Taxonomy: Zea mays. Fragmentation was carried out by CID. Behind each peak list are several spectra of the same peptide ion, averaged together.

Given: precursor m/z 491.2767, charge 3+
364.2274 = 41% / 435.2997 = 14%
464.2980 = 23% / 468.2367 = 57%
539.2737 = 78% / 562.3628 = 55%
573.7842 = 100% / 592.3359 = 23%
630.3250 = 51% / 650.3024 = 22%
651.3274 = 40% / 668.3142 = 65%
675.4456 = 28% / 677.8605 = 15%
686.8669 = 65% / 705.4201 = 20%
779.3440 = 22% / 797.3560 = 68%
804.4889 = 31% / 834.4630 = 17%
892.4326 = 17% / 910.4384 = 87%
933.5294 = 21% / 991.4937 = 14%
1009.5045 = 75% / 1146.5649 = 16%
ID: VLIHVLEEAGYTK
Reliability: firm, 99%
Next best: none
Matched intensity: 87% | Bond coverage: 9 of 12
Labelled peaks: 573.7842 -> y10 2+, 910.4384 -> y8, 539.2737 -> y5, 1009.5045 -> y9, 797.3560 -> y7, 686.8669 -> y12 2+, 668.3142 -> y6, 468.2367 -> y4, 562.3628 -> b5, 630.3250 -> y11 2+, 364.2274 -> LIH internal, 804.4889 -> b7, 675.4456 -> b6, 650.3024 -> y6-H2O, 779.3440 -> y7-H2O, 933.5294 -> b8, 892.4326 -> y8-H2O, 1146.5649 -> y10, 677.8605 -> y12-H2O 2+, 991.4937 -> y9-H2O